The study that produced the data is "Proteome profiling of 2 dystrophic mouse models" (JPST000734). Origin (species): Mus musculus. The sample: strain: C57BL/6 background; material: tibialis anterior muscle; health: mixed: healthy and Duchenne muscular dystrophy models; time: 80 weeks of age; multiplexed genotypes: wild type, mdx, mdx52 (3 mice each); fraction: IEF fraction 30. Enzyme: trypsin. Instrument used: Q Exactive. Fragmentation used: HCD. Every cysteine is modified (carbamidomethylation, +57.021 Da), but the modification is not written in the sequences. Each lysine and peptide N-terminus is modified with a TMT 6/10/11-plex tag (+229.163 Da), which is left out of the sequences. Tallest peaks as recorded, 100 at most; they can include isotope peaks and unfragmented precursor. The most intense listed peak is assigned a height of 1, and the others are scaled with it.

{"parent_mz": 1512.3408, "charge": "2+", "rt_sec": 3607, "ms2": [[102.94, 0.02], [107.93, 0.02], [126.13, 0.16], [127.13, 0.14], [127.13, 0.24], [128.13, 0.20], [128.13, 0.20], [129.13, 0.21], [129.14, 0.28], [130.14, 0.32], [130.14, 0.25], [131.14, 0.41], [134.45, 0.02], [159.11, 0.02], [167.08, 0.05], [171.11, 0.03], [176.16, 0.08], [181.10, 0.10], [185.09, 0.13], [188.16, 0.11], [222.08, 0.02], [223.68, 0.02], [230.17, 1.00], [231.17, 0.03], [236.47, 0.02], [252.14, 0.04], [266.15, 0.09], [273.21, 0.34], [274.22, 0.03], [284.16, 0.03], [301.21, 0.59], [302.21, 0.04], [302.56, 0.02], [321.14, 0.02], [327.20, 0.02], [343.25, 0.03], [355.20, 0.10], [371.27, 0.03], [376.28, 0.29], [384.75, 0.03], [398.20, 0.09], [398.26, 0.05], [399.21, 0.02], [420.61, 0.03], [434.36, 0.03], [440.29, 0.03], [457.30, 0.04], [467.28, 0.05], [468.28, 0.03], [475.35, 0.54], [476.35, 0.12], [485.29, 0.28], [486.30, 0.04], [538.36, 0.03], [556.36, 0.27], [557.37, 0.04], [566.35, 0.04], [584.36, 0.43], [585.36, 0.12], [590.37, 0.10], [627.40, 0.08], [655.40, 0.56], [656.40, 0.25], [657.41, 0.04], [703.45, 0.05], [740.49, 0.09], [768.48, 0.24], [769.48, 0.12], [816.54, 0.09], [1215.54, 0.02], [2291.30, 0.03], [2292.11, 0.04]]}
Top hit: APSVALPTAQVSTDSGYFSVLLDVK (prob. 90%)
Modified residues: only the fixed ones
Calculated mass: 3022.6632 Da
Error: +1.3 ppm
Intensity explained: 91%
Backbone bonds with an ion: 11 of 24
Source protein: Heat shock protein beta-6 (Hspb6, Q5EBG6)
Location: 57-81
Species: Mus musculus
Observed mass: 3022.667 Da
Order not fixed by the main ion series: P7-V20
Interpreted peaks:
| m/z | ion |
|---|---|
| 126.13 | reporter |
| 127.13 | reporter |
| 127.13 | reporter |
| 128.13 | reporter |
| 128.13 | reporter |
| 129.13 | reporter |
| 129.14 | reporter |
| 130.14 | reporter |
| 130.14 | reporter |
| 131.14 | reporter |
| 167.08 | internal-PS-18 |
| 171.11 | internal-VA |
| 185.09 | internal-PS |
| 230.17 | whole tag |
| 231.17 | whole tag isotope |
| 266.15 | internal-PSV-18 |
| 273.21 | a1 |
| 274.22 | a1 isotope |
| 284.16 | internal-PSV |
| 301.21 | b1 |
| 302.21 | b1 isotope |
| 355.20 | internal-PSVA |
| 376.28 | y1 |
| 398.20 | internal-PTAQ |
| 398.26 | b2 |
| 399.21 | internal-PTAQ isotope |
| 457.30 | a3 |
| 467.28 | b3-18 |
| 468.28 | internal-PSVAL |
| 475.35 | y2 |
| 476.35 | y2 isotope |
| 485.29 | b3 |
| 486.30 | b3 isotope |
| 556.36 | a4 |
| 557.37 | a4 isotope |
| 566.35 | b4-18 |
| 584.36 | b4 |
| 585.36 | b4 isotope |
| 590.37 | y3 |
| 627.40 | a5 |
| 655.40 | b5 |
| 656.40 | b5 isotope |
| 657.41 | b5 2nd isotope |
| 703.45 | y4 |
| 740.49 | a6 |
| 768.48 | b6 |
| 769.48 | b6 isotope |
| 816.54 | y5 |